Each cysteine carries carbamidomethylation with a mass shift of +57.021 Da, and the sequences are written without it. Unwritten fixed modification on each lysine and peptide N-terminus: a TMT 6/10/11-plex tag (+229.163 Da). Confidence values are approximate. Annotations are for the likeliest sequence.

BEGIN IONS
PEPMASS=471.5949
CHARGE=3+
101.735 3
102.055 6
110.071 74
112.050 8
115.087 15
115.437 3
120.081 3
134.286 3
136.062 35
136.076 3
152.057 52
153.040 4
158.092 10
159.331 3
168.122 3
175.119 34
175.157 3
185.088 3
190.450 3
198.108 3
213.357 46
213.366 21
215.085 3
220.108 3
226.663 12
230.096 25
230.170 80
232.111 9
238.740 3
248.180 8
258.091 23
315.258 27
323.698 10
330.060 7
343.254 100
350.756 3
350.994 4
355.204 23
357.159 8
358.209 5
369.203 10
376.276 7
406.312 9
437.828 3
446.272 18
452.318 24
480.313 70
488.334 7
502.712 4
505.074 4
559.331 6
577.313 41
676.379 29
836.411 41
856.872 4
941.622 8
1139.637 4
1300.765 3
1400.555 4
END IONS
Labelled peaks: {"175.12": "y_1", "446.27": "y_4", "577.31": "y_5", "676.38": "y_6", "836.41": "y_7", "343.25": "b_1", "480.31": "b_2", "369.20": "b_4++", "158.09": "y_1-NH3", "358.21": "y_3-NH3", "315.26": "a_1", "452.32": "a_2", "230.10": "internal-PC-CO", "258.09": "internal-PC", "357.16": "internal-PCV", "110.07": "imm. H", "230.17": "intact tag"}
Suggested sequence: LHPCVMASLR (0.99)
Mods: only the fixed ones
Theoretical neutral mass: 1411.7631 Da
Precursor mass error: -0.2 ppm
Share of listed intensity explained: 63%
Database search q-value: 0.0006
Species: Homo sapiens
Precursor neutral mass: 1411.763 Da
Stretches of unproven order: A7-L9

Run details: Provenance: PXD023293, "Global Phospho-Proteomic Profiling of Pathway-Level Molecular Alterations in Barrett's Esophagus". Derived from Homo sapiens. Experimental condition: material: esophageal biopsy; multiplexed: Barrett's esophagus, paired adjacent normal and non-Barrett's control biopsies. Proteins were proteolysed with trypsin. Data acquired on Q Exactive HF-X. The software merged each recognised isotope cluster into one peak at charge 1.